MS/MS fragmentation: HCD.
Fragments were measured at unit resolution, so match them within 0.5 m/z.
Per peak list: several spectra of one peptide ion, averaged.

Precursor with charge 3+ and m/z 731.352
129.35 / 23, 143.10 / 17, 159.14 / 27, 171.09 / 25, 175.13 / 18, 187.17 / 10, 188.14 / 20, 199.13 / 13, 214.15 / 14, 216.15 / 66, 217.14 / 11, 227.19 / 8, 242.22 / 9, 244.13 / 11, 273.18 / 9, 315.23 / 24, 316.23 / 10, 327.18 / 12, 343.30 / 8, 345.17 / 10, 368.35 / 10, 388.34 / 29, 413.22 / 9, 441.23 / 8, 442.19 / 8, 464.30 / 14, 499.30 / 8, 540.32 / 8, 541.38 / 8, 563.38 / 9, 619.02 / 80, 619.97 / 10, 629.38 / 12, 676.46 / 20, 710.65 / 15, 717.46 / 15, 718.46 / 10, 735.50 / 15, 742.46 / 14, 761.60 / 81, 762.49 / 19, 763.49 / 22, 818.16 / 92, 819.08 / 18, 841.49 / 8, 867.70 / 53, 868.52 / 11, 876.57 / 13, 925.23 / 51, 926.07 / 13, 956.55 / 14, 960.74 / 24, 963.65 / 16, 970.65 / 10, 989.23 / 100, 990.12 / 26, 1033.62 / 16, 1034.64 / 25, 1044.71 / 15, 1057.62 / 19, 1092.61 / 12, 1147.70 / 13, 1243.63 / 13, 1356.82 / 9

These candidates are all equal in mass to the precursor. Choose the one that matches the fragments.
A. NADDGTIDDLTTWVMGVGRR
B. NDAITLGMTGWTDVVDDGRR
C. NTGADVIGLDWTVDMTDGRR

C (NTGADVIGLDWTVDMTDGRR). The counts of b and y ions that match are 4 for A, 3 for B and 17 for C.

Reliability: secure, 99%
Identified fragments: imm. W 159.14; y1 175.13; a2 188.14; b2-NH3 199.13; b2 216.15; b3 273.18; b4-NH3 327.18; y6 2+ 368.35; y3 388.34; y10 3+ 413.22; b5-H2O 441.23; b5-NH3 442.19; b6-H2O 540.32; y10 2+ 619.02; y11 2+ 676.46; y6-H2O 717.46; y6 735.50; y13 2+ 761.60; y14 2+ 818.16; b9 841.49; y15 2+ 867.70; y16 2+ 925.23; b10 956.55; y17 2+ 960.74; y18 2+ 989.23; b12 1243.63